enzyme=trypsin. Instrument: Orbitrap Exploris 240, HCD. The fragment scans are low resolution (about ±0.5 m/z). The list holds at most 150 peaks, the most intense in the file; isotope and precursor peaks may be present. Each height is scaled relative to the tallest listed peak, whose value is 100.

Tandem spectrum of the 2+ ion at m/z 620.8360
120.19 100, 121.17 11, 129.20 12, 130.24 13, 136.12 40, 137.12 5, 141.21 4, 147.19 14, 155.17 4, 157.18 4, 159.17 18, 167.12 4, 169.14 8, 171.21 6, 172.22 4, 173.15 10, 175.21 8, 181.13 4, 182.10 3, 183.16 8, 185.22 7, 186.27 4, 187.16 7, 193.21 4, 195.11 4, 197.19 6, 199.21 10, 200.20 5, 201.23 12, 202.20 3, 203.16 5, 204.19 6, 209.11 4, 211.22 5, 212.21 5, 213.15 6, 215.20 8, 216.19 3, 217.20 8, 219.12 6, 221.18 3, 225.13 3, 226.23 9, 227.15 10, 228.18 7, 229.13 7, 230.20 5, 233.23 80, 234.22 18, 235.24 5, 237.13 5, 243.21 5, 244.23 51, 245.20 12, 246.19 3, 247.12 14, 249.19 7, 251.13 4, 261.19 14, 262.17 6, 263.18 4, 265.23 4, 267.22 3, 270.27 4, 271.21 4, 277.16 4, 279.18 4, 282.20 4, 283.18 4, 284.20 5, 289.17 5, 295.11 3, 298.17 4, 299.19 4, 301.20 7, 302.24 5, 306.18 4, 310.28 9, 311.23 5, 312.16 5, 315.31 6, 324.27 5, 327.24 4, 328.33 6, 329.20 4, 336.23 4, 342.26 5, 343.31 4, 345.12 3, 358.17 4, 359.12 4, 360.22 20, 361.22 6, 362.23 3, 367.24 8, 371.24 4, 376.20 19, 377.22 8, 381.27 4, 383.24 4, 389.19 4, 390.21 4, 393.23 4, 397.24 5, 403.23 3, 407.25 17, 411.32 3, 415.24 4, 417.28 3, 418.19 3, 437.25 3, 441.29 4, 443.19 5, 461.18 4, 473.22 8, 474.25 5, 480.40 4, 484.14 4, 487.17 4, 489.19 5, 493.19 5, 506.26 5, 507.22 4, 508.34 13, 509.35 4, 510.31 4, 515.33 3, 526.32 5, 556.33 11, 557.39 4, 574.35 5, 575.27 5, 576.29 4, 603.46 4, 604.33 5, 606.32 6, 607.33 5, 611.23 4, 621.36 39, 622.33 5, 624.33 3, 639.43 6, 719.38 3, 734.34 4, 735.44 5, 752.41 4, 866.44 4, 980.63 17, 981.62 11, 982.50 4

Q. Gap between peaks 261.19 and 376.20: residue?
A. Subtraction gives 115.01, which matches the residue mass of aspartate (D) (115.03).

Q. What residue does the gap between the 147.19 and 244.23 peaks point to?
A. The gap amounts to 97.04; the matching residue is proline (P) at residue mass 97.05.

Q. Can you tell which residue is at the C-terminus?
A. K = lysine.

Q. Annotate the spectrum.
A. y1-H2O = 129.20, imm Y = 136.12, y1 = 147.19, y2-H2O = 226.23, y2-NH3 = 227.15, a2 = 233.23, b2-H2O = 243.21, y2 = 244.23, b2 = 261.19, b3-H2O = 358.17, b3 = 376.20, y3 = 407.25, y4 = 508.34, y4 iso1 = 509.35, y8 = 980.63, y8 iso1 = 981.62

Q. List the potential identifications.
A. {"FIDMLITYPK": "firm"}

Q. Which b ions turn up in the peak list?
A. b2 and b3.

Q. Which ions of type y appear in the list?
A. y1, y2, y3, y4 and y8.

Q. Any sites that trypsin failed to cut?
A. Missed cleavages: none.

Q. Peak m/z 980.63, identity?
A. m/z 980.63 is assigned as y8, that is, the last 8 residues (DMLITYPK), charge 1+.